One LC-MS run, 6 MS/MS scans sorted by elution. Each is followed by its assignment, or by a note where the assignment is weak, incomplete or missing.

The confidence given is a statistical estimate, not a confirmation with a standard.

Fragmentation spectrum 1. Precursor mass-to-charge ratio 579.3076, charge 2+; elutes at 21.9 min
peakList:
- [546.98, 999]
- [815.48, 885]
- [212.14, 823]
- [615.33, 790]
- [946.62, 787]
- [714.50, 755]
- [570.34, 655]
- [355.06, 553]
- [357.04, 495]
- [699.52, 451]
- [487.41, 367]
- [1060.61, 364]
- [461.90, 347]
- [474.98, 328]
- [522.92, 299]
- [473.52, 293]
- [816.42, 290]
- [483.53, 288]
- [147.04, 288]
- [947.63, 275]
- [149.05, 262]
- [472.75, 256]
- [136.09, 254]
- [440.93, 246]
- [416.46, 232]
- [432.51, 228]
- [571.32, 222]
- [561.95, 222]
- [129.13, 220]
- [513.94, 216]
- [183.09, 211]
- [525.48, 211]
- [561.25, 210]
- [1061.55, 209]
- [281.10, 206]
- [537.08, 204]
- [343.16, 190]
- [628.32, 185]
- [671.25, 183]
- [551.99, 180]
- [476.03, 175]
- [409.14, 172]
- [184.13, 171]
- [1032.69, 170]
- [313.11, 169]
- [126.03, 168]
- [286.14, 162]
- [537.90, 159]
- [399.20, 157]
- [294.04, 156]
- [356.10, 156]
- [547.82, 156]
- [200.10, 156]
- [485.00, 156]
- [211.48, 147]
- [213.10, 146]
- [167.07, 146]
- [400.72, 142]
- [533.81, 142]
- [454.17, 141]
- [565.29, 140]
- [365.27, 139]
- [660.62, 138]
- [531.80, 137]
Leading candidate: PNMTVQALQR (confidence 0.99)
Modifications: none | Chemical formula: C48H84N16O15S | Backbone bonds with an ion: 7 of 9 | Protein's organism: Ruminiclostridium cellulolyticum | Observed mass: 1156.601 Da
Annotated peaks:
815.48,y7
212.14,b2
615.33,y5
946.62,y8
714.50,y6
570.34,prec-H2O²⁺
487.41,y4
1060.61,y9
816.42,y7 M+1
947.63,y8 M+1
416.46,y3
1061.55,y9 M+1
343.16,b3
671.25,b6

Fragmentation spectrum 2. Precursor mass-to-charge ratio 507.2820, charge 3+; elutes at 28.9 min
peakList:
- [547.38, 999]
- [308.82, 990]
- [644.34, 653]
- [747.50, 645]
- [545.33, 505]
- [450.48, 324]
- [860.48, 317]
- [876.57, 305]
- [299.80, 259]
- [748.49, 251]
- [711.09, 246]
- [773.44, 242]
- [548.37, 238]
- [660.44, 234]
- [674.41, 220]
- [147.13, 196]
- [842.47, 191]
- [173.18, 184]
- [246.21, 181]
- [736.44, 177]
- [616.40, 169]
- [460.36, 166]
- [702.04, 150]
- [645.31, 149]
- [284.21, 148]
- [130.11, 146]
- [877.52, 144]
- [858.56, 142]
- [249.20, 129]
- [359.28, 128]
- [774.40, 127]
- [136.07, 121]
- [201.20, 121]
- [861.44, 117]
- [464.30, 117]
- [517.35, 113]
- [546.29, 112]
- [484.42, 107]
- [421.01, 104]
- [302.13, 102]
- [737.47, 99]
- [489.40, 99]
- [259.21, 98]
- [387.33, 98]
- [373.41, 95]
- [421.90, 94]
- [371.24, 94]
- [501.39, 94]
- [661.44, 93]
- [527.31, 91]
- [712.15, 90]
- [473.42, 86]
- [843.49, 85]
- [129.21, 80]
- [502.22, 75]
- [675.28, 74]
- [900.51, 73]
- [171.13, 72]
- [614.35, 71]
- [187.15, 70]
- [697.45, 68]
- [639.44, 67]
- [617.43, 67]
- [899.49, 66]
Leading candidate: VSRN[+0.9840]SVESISTIVK (confidence 0.95)
Modifications: deamidation on N4 | Chemical formula: C64H114N18O24 | Backbone bonds with an ion: 11 of 13 | Protein's organism: Ruminiclostridium cellulolyticum | Observed mass: 1518.824 Da
Annotated peaks:
547.38,y5
644.34,b6
747.50,y7
545.33,b5
860.48,b8
876.57,y8
748.49,y7 M+1
711.09,y13²⁺
773.44,b7
548.37,y5 M+1
660.44,y6
147.13,y1
842.47,b8-H2O
246.21,y2
616.40,a6
460.36,y4
645.31,b6 M+1
130.11,y1-NH3
877.52,y8 M+1
359.28,y3
774.40,b7 M+1
861.44,b8 M+1
517.35,a5
546.29,b5 M+1
387.33,b7²⁺
501.39,prec-H2O³⁺
661.44,y6 M+1
527.31,b5-H2O
843.49,b8-H2O M+1
129.21,y1-H2O
187.15,b2

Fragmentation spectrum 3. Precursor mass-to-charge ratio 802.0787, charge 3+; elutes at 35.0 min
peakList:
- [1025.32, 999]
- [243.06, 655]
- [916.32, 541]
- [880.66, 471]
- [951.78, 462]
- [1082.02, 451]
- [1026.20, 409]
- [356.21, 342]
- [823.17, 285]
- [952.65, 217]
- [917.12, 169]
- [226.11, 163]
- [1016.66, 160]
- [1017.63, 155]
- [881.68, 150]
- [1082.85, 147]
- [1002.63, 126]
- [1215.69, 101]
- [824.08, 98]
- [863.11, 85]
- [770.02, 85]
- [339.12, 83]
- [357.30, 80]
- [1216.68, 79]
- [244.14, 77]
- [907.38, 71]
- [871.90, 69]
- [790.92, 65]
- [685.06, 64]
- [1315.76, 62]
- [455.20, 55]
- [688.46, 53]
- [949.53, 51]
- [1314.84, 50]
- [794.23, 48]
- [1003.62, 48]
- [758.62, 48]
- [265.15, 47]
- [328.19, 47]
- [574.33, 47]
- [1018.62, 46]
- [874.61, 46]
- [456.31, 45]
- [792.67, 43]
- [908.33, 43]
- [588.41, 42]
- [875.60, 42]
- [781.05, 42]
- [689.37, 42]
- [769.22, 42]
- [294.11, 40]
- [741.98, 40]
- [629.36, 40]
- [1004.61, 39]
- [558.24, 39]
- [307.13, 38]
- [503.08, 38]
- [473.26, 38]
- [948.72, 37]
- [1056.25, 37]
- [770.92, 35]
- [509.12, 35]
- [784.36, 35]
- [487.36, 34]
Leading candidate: NQIFAAN[+0.9840]GSSVVNVQADNTGRLK (confidence 0.80)
Observed mass: 2403.214 Da
Annotated peaks:
1025.32,y20²⁺
243.06,b2
916.32,y18²⁺ or b18²⁺
880.66,y17²⁺
951.78,y19²⁺
1082.02,y21²⁺
356.21,b3
823.17,y16²⁺
226.11,b2-NH3
1002.63,y9
1215.69,y11
339.12,b3-NH3
357.30,b3 M+1
1216.68,y11 M+1
688.46,y6
1314.84,y12
1003.62,y9 M+1
328.19,a3
874.61,y8
473.26,y4

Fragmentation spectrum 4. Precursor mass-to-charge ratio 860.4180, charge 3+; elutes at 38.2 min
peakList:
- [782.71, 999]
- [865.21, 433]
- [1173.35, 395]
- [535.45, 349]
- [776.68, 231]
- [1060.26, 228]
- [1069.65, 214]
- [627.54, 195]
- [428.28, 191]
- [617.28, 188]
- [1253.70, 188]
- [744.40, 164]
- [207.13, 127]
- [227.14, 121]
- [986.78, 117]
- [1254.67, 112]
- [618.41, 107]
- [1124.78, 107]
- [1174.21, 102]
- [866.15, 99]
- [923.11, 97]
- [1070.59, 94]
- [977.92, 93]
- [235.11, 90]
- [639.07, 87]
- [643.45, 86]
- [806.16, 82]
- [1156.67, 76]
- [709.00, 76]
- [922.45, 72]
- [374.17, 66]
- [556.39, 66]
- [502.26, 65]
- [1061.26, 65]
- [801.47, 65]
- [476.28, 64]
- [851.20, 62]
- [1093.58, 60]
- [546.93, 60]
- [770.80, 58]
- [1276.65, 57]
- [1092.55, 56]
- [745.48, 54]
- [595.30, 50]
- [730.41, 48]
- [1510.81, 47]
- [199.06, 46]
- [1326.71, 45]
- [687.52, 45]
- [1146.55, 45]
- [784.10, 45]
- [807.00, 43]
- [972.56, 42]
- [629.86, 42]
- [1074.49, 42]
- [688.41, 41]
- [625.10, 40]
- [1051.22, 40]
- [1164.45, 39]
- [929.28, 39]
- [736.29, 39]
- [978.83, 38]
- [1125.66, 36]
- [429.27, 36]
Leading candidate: YAPEFQDPSKYPSPLDTSQPVGR (confidence 0.99)
Modifications: none | Chemical formula: C116H171N29O38 | Backbone bonds with an ion: 16 of 22 | Protein's organism: Ruminiclostridium cellulolyticum | Observed mass: 2578.232 Da
Annotated peaks:
782.71,y21³⁺
865.21,y16²⁺
1173.35,y21²⁺
535.45,y10²⁺
776.68,y21-H2O³⁺ or y21-NH3³⁺
1060.26,y19²⁺
1069.65,y10
627.54,y12²⁺
428.28,y4
1253.70,y12
744.40,y7
207.13,a2
986.78,y18²⁺
1254.67,y12 M+1
1124.78,y20²⁺
1070.59,y10 M+1
235.11,b2
643.45,y6
806.16,y22³⁺
1156.67,y11
709.00,y13²⁺
922.45,y17²⁺
556.39,y5
745.48,y7 M+1
1510.81,b13
1326.71,b11
1146.55,b10-NH3
972.56,y9
1051.22,y19-H2O²⁺
736.29,b6
429.27,y4 M+1

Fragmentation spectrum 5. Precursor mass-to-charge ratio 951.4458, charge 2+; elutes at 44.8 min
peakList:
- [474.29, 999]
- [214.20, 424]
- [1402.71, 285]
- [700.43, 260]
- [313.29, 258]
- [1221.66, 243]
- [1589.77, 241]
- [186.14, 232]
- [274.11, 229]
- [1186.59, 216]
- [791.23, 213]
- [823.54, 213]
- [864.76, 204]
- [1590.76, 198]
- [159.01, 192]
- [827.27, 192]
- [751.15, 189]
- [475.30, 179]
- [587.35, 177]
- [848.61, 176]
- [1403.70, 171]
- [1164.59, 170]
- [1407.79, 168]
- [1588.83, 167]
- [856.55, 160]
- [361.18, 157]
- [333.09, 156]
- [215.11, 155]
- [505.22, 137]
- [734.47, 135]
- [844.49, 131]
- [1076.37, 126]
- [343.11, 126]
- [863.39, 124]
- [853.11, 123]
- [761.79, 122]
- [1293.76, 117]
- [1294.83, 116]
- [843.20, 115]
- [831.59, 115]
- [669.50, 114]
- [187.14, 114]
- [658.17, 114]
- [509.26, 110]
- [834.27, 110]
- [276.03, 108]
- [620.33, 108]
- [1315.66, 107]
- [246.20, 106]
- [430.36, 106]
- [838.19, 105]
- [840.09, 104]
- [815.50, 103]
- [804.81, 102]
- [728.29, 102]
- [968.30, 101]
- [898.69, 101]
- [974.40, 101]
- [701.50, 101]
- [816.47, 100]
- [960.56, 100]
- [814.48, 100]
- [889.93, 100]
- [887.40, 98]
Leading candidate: NVVWSESENGFFATGTR via the M+1 peak (confidence 0.99)
Modifications: none | Chemical formula: C84H121N23O28 | Backbone bonds with an ion: 7 of 16 | Protein's organism: Ruminiclostridium cellulolyticum | Observed mass: 1900.877 Da (M+1 peak)
Annotated peaks:
214.20,b2
1402.71,y13
313.29,b3
1221.66,a11
186.14,a2
1186.59,y11
1403.70,y13 M+1
1588.83,y14
856.55,y8
505.22,y5
844.49,y15²⁺
1315.66,y12

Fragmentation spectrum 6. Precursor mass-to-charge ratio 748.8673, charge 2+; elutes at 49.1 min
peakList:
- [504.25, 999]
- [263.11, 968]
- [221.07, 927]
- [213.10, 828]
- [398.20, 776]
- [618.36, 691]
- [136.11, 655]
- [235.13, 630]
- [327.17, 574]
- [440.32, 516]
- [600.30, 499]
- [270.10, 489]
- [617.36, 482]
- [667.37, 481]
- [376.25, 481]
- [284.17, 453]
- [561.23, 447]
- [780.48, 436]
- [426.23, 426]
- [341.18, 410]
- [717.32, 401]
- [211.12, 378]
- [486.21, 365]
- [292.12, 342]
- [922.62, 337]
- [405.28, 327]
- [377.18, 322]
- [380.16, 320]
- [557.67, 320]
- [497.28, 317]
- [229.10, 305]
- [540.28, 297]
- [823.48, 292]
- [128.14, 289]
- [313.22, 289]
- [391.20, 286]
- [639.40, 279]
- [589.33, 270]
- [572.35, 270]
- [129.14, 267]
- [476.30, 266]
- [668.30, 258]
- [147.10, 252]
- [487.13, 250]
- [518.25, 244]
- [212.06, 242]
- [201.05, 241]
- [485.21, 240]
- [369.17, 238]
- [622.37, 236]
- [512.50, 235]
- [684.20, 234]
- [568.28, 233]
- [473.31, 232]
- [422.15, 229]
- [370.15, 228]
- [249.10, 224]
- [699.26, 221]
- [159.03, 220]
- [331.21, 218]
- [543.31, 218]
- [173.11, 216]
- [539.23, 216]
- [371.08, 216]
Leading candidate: YVLYGALVGGPDASD (confidence 0.99)
Modifications: none | Chemical formula: C68H101N15O23 | Backbone bonds with an ion: 10 of 14 | Protein's organism: Ruminiclostridium cellulolyticum | Observed mass: 1495.720 Da
Annotated peaks:
504.25,y5
263.11,b2
221.07,y2
618.36,y7
235.13,a2
667.37,b6
376.25,b3
561.23,y6
780.48,b7
717.32,y8
292.12,y3
639.40,a6
668.30,b6 M+1
568.28,a5
699.26,y8-H2O
543.31,y6-H2O
539.23,b4

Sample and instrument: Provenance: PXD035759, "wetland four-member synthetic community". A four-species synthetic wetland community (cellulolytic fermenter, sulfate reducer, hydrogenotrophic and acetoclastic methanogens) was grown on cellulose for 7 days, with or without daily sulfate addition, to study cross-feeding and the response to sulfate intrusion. Recorded for this sample: organism: Ruminiclostridium cellulolyticum + Desulfovibrio vulgaris + Methanospirillum hungatei + Methanosaeta concilii; strain: H10 + Hildenborough + JF-1 + GP6; material: cells (quad-culture cell pellet); medium: modified VM medium with 10 g/L cellulose. The protease used was trypsin. Setup: LTQ Orbitrap Elite, HCD. Fragment masses are of low resolution, good to about 0.5 m/z.